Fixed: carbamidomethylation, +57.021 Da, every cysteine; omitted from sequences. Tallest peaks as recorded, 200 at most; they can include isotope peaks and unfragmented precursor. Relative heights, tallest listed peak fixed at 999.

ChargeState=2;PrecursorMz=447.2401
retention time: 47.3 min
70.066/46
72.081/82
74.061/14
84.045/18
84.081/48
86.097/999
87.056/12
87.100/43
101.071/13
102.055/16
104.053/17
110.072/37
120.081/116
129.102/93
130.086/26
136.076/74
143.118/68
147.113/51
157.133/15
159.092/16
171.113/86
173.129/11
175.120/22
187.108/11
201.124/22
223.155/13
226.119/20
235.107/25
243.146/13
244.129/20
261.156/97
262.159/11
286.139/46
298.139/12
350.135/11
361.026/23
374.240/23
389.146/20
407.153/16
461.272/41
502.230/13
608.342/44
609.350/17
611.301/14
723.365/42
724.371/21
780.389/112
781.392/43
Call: LGDFSINK (firm)
Mods: none | Chemical formula: C40H64N10O13 | Theoretical neutral mass: 892.4654 Da | Mass error: +0.2 ppm | Protein: Kinase, NEK (GL50803_0016824, A8BFX3) | Residues: 174-181 | Species: Giardia intestinalis | Neutral mass: 892.466 Da
Identified fragments:
147.113	y1
261.156	y2
374.240	y3
461.272	y4
608.342	y5
723.365	y6
780.389	y7
171.113	b2
286.139	b3
129.102	y1-H2O
130.086	y1-NH3
243.146	y2-H2O
244.129	y2-NH3
502.230	b5-H2O
143.118	a2
173.129	internal SI-CO
201.124	internal SI
235.107	internal FS
350.135	internal DFS
407.153	internal GDFS
84.081	imm(K-NH3)
86.097	imm(L/I)
87.056	imm(N)
120.081	imm(F)
87.100	imm(L/I) M+1
262.159	y2 M+1
609.350	y5 M+1
724.371	y6 M+1
781.392	y7 M+1

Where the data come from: Origin (species): Giardia lamblia ATCC 50803. Sample details: material: trophozoite cells; medium: TYI-S-33; strain: WB-C6; genotype: parental, metronidazole sensitive. The proteins underwent trypsin digestion. MS instrument: Q Exactive Plus | fragmentation: HCD.